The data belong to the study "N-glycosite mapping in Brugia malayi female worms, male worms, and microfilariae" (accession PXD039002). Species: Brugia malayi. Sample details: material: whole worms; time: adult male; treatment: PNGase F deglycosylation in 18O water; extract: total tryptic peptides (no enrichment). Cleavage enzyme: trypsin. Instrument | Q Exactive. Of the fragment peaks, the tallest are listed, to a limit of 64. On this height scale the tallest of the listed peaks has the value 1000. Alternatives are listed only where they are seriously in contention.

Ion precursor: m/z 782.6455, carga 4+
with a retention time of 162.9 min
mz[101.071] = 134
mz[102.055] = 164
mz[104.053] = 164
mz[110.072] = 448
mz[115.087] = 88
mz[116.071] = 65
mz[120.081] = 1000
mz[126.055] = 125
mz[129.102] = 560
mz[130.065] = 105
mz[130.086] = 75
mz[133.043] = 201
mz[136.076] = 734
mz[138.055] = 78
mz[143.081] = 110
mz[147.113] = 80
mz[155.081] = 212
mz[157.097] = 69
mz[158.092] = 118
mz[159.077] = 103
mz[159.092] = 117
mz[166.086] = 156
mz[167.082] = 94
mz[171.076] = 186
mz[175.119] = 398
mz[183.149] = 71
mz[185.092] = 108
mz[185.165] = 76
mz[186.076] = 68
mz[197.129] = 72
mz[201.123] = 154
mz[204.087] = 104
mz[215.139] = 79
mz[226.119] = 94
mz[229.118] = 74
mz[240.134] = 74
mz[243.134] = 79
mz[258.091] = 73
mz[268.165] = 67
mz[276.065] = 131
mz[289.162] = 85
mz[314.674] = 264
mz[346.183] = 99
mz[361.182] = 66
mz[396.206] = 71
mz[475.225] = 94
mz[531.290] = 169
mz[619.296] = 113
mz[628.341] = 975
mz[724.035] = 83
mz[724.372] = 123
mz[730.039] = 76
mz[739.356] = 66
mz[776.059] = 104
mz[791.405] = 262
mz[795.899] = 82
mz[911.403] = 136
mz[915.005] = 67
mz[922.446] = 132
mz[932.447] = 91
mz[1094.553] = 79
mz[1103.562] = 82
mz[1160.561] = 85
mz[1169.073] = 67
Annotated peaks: 175.119 y1 | 361.182 y3 | 531.290 y5 | 628.341 y6 | 314.674 y6^2 | 791.405 y7 | 396.206 y7^2 | 922.446 y8 | 276.065 b2 | 739.356 b12^2 | 795.899 b13^2 | 1103.562 b20^2 | 1169.073 b21^2 | 158.092 y1-NH3 | 1094.553 b20-H2O^2 | 1160.561 b21-NH3^2 | 133.043 a1 | 268.165 int(PGI) | 104.053 imm M | 136.076 imm Y
Interpretation: C(cam)DIDIRKDLYANIVLSGGTTMYPGIADR [90%]
Elemental formula: C135H219N37O44S2 | Calculated monoisotopic mass: 3126.5478 Da | Error: +1.6 ppm | Explained intensity: 41% | Bonds covered: 9 of 27 | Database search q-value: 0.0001 | From protein: Actin 1, putative (Bm9237, A0A1P6C3D2) | Residues: 286-313 | Organism: Brugia malayi | Neutral mass: 3126.553 Da